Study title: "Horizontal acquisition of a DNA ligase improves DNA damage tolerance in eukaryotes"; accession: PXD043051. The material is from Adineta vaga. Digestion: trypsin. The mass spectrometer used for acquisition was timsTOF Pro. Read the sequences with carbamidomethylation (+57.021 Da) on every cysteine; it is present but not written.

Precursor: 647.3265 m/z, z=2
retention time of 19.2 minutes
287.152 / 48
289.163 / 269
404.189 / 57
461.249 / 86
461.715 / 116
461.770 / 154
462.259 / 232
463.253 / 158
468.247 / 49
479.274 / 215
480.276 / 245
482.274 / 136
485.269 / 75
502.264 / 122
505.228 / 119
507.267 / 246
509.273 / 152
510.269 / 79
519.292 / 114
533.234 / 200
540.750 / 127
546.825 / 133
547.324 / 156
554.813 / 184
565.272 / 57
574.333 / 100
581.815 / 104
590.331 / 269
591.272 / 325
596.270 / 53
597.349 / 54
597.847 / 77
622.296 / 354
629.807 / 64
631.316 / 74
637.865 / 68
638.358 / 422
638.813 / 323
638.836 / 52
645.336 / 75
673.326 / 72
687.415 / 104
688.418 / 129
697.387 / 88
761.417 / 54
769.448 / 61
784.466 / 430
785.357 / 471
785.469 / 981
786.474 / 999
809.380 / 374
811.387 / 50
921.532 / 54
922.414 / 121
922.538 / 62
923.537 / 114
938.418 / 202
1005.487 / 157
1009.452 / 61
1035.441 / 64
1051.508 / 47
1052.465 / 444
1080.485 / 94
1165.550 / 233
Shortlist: {"KLNEYIEDNR": "near certain, 99%"}
Calculated mass: 1292.6361 Da; Precursor mass error: +1.8 ppm; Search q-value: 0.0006; Neutral mass: 1292.638 Da; Residues whose order the peaks leave open: Y5-I6, N9-R10
Assigned peaks: 289.16 is y2, 404.19 is y3, 533.23 is y4, 809.38 is y6, 938.42 is y7, 1052.47 is y8, 1165.55 is y9, 485.27 is b4, 761.42 is b6, 1005.49 is b8, 1035.44 is y8-NH3, 468.25 is b4-NH3, 631.32 is b5-NH3, 638.81 is precursor-NH3^2+
Likely also present: LAANHPLLTGQR, 2+, precursor 645.87. Ions: 461.25 is y4, 507.27 is b5, 574.33 is y5, 687.42 is y6, 784.47 is y7, 921.53 is y8